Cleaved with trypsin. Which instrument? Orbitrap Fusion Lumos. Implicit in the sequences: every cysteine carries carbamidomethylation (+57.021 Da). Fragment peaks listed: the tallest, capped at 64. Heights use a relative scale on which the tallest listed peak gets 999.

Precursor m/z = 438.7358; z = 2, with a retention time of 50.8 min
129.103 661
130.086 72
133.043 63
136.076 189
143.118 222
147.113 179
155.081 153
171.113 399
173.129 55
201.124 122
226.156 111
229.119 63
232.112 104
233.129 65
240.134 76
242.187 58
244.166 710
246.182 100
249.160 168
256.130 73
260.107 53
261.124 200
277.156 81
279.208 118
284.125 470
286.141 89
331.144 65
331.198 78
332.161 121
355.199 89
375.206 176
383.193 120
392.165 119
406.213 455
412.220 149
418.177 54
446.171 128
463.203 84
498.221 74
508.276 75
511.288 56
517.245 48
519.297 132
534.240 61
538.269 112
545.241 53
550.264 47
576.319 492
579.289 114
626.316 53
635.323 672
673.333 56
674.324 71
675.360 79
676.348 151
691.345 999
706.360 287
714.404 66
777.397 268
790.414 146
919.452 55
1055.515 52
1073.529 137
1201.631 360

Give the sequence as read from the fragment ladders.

The neutral mass is 875.457 Da for the 2+ precursor at m/z 438.7358.

y ladder as read from the C-terminus, with water plus a proton (19.018) as the base:
y1 147.113: +128.095 = K
y2 244.166: +97.053 = P
y3 375.206: +131.040 = M
y4 538.269: +163.063 = Y
y5 635.323: +97.054 = P
y6 706.360: +71.037 = A
y7 777.397: +71.037 = A
From the final y ion to the full peptide (MH+): 99.07 = V

matched_peptide = VAAPYMPK; calculated_mass = 875.458 Da.

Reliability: secure
Matched peaks: 129.103 y1-H2O | 130.086 y1-NH3 | 136.076 Y immonium | 143.118 a2 | 147.113 y1 | 171.113 b2 | 226.156 y2-H2O | 240.134 int AAP | 244.166 y2 | 261.124 y4-NH3(2+) | 332.161 int APY | 375.206 y3 | 392.165 int PYM | 463.203 int APYM | 538.269 y4 | 635.323 y5 | 706.360 y6 | 777.397 y7